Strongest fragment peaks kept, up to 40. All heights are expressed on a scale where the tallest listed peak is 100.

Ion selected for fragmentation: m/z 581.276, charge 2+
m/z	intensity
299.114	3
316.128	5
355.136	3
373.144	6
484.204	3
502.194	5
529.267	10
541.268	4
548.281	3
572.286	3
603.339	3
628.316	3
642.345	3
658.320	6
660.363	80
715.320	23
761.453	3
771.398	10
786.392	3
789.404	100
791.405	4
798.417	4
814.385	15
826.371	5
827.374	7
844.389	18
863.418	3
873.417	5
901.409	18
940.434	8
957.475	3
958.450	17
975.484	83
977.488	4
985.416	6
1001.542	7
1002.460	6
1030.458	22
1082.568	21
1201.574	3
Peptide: GEWEGRVSEL, near certain, 99%
Modifications: none
Elemental formula: C50H76N14O18
Calculated monoisotopic mass: 1160.5462 Da
Intensity explained: 77%
Bonds covered: 8 of 9
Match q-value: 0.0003
Taxon: Homo sapiens
Observed mass: 1160.537 Da
Ions assigned: int. EW at 316.13 | b3-18 at 355.14 | b3 at 373.14 | b4 at 502.19 | precursor-18^2 at 572.29 | y5 at 603.34 | y6-18 at 642.35 | y6 at 660.36 | b6 at 715.32 | y7-18 at 771.40 | a7 at 786.39 | y7 at 789.40 | b7 at 814.39 | a8 at 873.42 | b8 at 901.41 | y8-18 at 957.48 | y8-17 at 958.45 | y8 at 975.48 | a9 at 1002.46 | b9 at 1030.46

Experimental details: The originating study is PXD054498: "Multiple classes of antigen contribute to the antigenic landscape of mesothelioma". Sample species: Homo sapiens. Sample conditions: material: pleural effusion cells; clinical group: epithelioid malignant pleural mesothelioma; extract: HLA class I peptides (W6/32 immunoprecipitation). Protease: none. The instrument in this experiment was Bruker Daltonics timsTOF series.